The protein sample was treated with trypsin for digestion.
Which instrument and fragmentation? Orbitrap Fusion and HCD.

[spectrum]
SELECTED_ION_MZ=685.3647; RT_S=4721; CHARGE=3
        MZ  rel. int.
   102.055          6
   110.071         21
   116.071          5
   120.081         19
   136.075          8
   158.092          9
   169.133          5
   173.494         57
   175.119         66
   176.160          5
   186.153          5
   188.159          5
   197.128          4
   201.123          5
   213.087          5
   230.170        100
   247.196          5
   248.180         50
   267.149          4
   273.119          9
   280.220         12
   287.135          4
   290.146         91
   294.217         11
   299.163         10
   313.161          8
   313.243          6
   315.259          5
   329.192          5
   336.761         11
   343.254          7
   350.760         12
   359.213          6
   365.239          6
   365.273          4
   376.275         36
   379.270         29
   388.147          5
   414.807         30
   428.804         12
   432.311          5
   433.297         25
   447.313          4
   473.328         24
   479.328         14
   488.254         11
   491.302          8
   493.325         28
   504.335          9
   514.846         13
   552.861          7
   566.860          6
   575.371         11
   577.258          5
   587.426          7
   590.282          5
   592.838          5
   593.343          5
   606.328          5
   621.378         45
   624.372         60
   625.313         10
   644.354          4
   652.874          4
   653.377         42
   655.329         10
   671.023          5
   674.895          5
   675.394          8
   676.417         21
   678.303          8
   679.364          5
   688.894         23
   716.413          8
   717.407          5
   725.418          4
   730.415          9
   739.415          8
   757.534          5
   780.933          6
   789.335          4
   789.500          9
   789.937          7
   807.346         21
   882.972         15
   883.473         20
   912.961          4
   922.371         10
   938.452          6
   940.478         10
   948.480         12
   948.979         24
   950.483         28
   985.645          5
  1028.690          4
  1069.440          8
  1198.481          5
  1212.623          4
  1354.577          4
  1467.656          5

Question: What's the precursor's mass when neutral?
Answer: The calculation (m/z − 1.00728) × 3 returns 2053.072 Da.

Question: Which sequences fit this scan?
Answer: (tmt)-K(tmt)LGVEFDETTADDR (0.99)

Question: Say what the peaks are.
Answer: 230.170 -> cleaved tag, 290.146 -> y2, 175.119 -> y1, 624.372 -> b7++, 379.270 -> b3++, 493.325 -> b5++, 688.894 -> b8++, 807.346 -> y7, 883.473 -> b12++ 13C, 120.081 -> F immonium, 882.972 -> b12++, 428.804 -> b4++, 350.760 -> b2++, 294.217 -> b1++, 922.371 -> y8, 940.478 -> b13++, 273.119 -> y2-NH3, 158.092 -> y1-NH3, 730.415 -> b9-H2O++, 739.415 -> b9++, 1069.440 -> y9, 678.303 -> y6, 789.937 -> b10++, 587.426 -> b1, 780.933 -> b10-H2O++, 102.055 -> E immonium, 566.860 -> b6++, 757.534 -> b3, 577.258 -> y5, 388.147 -> y3-NH3, 679.364 -> p-H2O+++, 1198.481 -> y10, 1467.656 -> y13, 985.645 -> b5, 1354.577 -> y12, 789.335 -> y7-H2O